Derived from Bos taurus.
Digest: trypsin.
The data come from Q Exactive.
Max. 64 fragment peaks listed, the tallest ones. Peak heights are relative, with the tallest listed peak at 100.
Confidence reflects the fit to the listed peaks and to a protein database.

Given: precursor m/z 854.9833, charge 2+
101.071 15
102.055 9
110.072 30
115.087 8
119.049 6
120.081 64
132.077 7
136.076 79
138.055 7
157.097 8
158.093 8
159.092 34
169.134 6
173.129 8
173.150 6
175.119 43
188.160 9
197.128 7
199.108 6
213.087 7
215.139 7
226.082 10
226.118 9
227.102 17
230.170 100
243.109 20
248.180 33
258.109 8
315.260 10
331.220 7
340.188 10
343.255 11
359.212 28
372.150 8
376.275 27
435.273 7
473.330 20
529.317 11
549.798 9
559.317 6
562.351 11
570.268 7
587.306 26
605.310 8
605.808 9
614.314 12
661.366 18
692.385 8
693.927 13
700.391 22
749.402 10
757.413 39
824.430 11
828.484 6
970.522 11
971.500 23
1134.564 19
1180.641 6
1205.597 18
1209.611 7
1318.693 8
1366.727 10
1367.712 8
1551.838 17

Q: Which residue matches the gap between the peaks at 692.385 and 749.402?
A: The gap comes to 57.017. The residue that fits is glycine (G), residue mass 57.021.

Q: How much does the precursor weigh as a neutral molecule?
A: The value is 1707.952 Da, the product of (m/z − 1.00728) and 2.

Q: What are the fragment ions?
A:
m/z 175.12: y1
m/z 1180.64: y10
m/z 1366.73: y12
m/z 343.26: b1
m/z 529.32: b3
m/z 692.39: b4
m/z 749.40: b5
m/z 1209.61: b9
m/z 158.09: y1-NH3
m/z 315.26: a1
m/z 101.07: imm(Q)
m/z 102.06: imm(E)
m/z 120.08: imm(F)
m/z 136.08: imm(Y)
m/z 230.17: intact tag

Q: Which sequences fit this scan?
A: [TMT6plex]-LGEYGFQNALIVR (confident)

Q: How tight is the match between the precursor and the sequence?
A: The expected m/z is 854.9828, making the error +0.6 ppm.